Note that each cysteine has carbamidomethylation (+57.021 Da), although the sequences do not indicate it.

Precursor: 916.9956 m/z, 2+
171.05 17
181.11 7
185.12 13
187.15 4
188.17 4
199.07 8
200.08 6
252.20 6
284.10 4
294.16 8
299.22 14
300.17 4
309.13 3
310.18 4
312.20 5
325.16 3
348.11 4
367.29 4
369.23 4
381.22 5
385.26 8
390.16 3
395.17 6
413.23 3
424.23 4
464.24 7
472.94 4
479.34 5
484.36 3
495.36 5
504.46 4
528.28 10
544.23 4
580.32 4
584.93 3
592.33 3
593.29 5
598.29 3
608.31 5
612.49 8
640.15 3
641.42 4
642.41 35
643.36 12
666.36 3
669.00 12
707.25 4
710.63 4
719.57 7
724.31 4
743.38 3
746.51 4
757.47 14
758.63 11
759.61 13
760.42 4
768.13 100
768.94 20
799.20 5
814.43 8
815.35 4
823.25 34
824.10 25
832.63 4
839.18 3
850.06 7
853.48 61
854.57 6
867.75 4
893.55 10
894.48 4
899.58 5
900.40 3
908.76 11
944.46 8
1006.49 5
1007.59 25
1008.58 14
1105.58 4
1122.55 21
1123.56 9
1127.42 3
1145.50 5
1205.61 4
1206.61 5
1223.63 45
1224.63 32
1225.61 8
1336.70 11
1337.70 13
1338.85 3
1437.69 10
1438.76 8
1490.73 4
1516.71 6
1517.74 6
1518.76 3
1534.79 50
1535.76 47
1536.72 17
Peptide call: VAQPTITDNK(+8)DGTVTVR(+10)
Reliability: firm
Chemical formula: C64[13C]12H131N17[15N]6O28
Calculated monoisotopic mass: 1831.9759 Da
Backbone bonds with an ion: 14 of 16
From protein: Filamin-A (FLNA, P21333)
Organism: Homo sapiens
Peaks accounted for:
185.12,y1+
284.10,y2+
385.26,y3+
484.36,y4+
642.41,y6+
757.47,y7+
893.55,y8+
1007.59,y9+
1122.55,y10+
1223.63,y11+
1336.70,y12+
669.00,y12++
1437.69,y13+
1534.79,y14+
768.13,y14++
171.05,b2+
299.22,b3+
367.29,y3-H2O+
1105.58,y10-NH3+
1205.61,y11-H2O+
1206.61,y11-NH3+
1516.71,y14-H2O+
1517.74,y14-NH3+
479.34,b5-H2O+
592.33,b6-H2O+
593.29,b6-NH3+
908.76,p-NH3++
643.36,y6+ isotope
894.48,y8+ isotope
1008.58,y9+ isotope
1123.56,y10+ isotope
1224.63,y11+ isotope
1438.76,y13+ isotope
1518.76,y14-NH3+ isotope
1535.76,y14+ isotope

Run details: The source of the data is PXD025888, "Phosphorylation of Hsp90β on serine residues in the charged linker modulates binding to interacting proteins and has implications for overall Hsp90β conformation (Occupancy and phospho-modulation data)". Sample from Homo sapiens. For these measurements the instrument was Orbitrap Fusion. Fragment tolerance: 0.5 m/z.